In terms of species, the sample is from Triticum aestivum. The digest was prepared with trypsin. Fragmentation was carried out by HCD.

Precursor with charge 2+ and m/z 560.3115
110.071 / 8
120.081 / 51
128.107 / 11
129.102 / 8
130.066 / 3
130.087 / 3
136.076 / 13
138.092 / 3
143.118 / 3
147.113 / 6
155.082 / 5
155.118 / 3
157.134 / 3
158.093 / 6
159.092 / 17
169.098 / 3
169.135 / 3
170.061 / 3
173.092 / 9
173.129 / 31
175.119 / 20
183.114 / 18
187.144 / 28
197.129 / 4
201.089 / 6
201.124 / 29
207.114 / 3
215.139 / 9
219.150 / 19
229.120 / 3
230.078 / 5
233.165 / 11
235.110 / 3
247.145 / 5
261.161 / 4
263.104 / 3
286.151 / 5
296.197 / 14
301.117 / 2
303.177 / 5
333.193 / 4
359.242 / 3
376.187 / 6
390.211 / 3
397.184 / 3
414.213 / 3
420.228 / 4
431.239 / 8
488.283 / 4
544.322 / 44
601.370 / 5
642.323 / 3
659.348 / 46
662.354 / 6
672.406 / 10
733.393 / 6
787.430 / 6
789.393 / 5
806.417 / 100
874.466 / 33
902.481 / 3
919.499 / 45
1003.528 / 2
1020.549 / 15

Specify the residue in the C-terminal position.
Arginine [R].

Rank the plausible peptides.
VTIFDLQQR
Reliability: 0.99
Other candidates: none

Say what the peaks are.
y6	806.417
imm. F	120.081
y5	659.348
y7	919.499
y4	544.322
a2	173.129
b2	201.124
TI-28 internal	187.144
y1	175.119
b2-18	183.114
y8	1020.549
b3-18	296.197
IF-28 internal	233.165
TI internal	215.139
y3	431.239
IFD internal	376.187
y1-17	158.093
y2-17	286.151
y2	303.177
y6-17	789.393
IF internal	261.161
TI-18 internal	197.129
FD internal	263.104
y5-17	642.323
y3-17	414.213
FD-28 internal	235.110
y7-17	902.481
DL internal	229.120
y8-17	1003.528

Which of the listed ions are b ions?
b2.

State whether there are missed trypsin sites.
No site was missed.

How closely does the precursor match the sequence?
Error in ppm: 0.0 (calculated m/z 560.3115).

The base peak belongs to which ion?
For m/z 806.417, the assignment is y6: the last 6 residues (FDLQQR), charge 1+.